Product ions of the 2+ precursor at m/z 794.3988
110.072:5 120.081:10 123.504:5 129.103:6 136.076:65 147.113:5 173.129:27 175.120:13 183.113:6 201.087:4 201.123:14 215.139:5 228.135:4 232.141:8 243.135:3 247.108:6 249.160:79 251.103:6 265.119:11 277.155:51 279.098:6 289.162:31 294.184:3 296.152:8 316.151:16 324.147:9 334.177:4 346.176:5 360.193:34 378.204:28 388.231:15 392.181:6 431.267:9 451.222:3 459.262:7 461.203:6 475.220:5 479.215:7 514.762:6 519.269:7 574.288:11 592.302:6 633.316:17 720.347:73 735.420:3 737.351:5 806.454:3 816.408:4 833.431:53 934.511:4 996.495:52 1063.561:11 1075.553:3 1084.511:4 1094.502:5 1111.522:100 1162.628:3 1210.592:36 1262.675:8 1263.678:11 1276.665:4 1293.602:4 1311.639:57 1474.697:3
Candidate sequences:
1. LYTVDYLSNMVGGR, probability 99%
Modifications: none | Calculated mass: 1586.7763 Da | Precursor error: +4.3 ppm | Bonds covered: 13 of 13 | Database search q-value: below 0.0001 | Taxon: Mus musculus
Peak identities: 136.076 [imm Y]; 173.129 [internal TV-CO]; 175.120 [y1]; 183.113 [internal TV-H2O]; 201.123 [internal TV]; 232.141 [y2]; 247.108 [internal YT-H2O]; 249.160 [a2]; 251.103 [internal DY-CO]; 265.119 [internal YT]; 277.155 [b2]; 279.098 [internal DY]; 289.162 [y3]; 316.151 [internal TVD]; 360.193 [b3-H2O]; 378.204 [b3]; 388.231 [y4]; 392.181 [internal DYL]; 459.262 [b4-H2O]; 479.215 [internal YTVD]; 519.269 [y5]; 574.288 [b5-H2O]; 592.302 [b5]; 633.316 [y6]; 720.347 [y7]; 737.351 [b6-H2O]; 816.408 [y8-NH3]; 833.431 [y8]; 996.495 [y9]; 1094.502 [y10-NH3]; 1111.522 [y10]; 1210.592 [y11]; 1311.639 [y12]; 1474.697 [y13]

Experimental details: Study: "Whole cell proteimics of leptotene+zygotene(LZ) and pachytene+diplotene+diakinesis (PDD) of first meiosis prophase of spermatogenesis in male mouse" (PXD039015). Organism: Mus musculus. The study asks how L-2-hydroxyglutarate made by the testis-specific lactate dehydrogenase C affects centromeres and heterochromatin during male meiosis. This dataset compares whole-cell proteomes of FACS-sorted leptotene/zygotene cells with pachytene/diplotene/diakinesis germ cells from reporter mouse testes, with five to six replicates per stage. FACS-sorted germ cells lysed in 5% SDS, reduced, alkylated, trypsin digested on S-Trap, StageTip desalted; nanoLC C18 120-min gradient, Q Exactive Plus data-dependent HCD top15, label-free quantification. The protease used was trypsin. Setup: Q Exactive Plus, HCD.